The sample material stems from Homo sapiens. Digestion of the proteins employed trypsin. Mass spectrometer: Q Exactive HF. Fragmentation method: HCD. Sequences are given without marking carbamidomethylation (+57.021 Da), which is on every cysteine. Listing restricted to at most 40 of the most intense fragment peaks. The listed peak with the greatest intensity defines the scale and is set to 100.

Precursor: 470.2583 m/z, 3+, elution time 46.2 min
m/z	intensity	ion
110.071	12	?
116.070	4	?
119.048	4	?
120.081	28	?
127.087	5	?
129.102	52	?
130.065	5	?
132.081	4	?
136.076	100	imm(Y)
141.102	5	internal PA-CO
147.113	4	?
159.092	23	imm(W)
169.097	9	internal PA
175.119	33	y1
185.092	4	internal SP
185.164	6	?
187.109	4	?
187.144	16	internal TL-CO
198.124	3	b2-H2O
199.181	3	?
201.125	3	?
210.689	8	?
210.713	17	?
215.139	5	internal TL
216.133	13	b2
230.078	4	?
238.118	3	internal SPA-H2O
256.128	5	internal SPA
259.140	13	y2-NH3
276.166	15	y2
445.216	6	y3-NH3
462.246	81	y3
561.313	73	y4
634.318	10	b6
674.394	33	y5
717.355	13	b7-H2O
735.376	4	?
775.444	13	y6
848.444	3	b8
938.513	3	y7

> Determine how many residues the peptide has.
12 amino acid residues.

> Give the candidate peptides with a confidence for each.
SKSPAYTLVWTR
Match confidence: almost certain

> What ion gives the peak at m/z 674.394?
The ion at m/z 674.394 is y5, corresponding to the last 5 residues (LVWTR), charge 1+.

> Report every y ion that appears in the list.
y1, y2, y3, y4, y5, y6 and y7.